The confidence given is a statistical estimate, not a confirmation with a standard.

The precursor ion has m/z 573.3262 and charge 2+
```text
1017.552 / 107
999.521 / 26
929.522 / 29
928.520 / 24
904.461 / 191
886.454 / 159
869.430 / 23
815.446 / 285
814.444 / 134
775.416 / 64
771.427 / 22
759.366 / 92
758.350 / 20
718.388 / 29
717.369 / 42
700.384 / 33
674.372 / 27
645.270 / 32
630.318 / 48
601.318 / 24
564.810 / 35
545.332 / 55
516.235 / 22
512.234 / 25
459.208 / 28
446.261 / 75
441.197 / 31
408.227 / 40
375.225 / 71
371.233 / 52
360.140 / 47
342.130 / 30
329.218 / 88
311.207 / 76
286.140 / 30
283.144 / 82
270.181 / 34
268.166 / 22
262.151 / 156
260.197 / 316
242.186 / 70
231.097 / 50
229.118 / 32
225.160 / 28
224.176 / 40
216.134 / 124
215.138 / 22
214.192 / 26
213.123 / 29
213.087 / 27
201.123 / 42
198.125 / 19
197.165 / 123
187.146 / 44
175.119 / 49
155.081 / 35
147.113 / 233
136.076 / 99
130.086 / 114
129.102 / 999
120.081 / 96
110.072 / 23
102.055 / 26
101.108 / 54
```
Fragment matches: 101.108 a1 | 102.055 Imm-E | 129.102 y1-18 | 130.086 y1-17 | 147.113 y1 | 214.192 a2 | 224.176 b2-18 | 225.160 b2-17 | 242.186 b2 | 260.197 y2 | 286.140 int. VAD | 342.130 int. ETE-18 | 360.140 int. ETE | 371.233 b3 | 375.225 y3 | 446.261 y4 | 459.208 int. ETEV | 545.332 y5 | 564.810 precursor-17(2+) | 601.318 b5 | 674.372 y6 | 700.384 b6 | 771.427 b7 | 775.416 y7 | 869.430 b8-17 | 886.454 b8 | 904.461 y8 | 999.521 b9 | 1017.552 y9
Best candidate: KIETEVADLK
Assignment confidence: 99%
Mods: none
Explained intensity: 59%
Cleavages seen: 9 of 9
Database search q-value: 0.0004
Observed mass: 1144.638 Da
Order not shown by the fragments: none

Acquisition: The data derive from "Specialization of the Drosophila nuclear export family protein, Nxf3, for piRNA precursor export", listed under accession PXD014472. organism=Drosophila melanogaster. The sample: strain: w1118; material: ovary; genotype: wild type (control); time: 3-5 days old; treatment: Nxf3 immunoprecipitation; extract: anti-Nxf3 immunoprecipitate, on-bead trypsin digest. The digest was prepared with trypsin. Note that the data were acquired on Q Exactive HF with HCD fragmentation.